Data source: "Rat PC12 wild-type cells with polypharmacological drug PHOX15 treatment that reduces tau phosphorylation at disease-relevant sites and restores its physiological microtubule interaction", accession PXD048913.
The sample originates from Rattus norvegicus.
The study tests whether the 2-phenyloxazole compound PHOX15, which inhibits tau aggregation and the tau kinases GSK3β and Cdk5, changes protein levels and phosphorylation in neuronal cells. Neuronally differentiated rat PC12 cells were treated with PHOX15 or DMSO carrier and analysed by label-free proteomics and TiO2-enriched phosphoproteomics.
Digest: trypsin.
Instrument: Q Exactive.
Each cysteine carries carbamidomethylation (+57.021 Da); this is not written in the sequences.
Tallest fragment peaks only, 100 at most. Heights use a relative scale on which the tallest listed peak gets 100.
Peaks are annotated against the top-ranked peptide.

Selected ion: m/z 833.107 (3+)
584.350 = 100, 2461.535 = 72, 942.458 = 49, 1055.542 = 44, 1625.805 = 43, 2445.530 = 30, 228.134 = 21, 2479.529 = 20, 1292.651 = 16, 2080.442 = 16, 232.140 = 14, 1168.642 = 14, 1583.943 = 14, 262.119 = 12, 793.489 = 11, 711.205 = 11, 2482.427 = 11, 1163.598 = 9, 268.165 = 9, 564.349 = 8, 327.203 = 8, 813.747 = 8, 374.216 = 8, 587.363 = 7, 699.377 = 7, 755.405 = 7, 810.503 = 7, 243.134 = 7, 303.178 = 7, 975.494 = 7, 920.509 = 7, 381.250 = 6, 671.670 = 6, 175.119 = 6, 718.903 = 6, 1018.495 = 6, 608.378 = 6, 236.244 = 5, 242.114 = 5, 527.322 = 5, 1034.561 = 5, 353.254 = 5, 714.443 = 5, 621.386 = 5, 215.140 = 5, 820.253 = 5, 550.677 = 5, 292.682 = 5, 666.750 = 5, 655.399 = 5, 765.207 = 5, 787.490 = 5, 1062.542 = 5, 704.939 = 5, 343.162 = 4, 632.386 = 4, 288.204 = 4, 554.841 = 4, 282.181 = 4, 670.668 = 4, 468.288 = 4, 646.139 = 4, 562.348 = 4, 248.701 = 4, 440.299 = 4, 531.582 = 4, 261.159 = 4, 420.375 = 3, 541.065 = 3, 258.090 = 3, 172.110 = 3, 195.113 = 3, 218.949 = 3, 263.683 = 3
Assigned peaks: 175.119: y1 +R, 232.140: y2 +G, 303.178: y3 +A, 374.216: y4 +A, 584.350: y6 +PL, 292.682: y6 2+, 699.377: y7 +D, 942.458: y9 +EN, 1055.542: y10 +L, 1168.642: y11 +L, 228.134: b2 +LN, 327.203: b3 +V, 755.405: b6 +EWL, 975.494: b8 +GY, 1062.542: b9 +S, 242.114: int. SPG, 268.165: int. PGL, 282.181: int. PLA, 343.162: int. NVE, 381.250: int. PGLL
Ranking:
#1 LNVEWLGYSPGLLLENDPLAAGR (99%)
PTMs: none; Chemical formula: C114H177N29O34; Monoisotopic mass: 2496.3013 Da; Matched intensity: 41%; Bond coverage: 14 of 22; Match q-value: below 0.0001; Observed mass: 2496.299 Da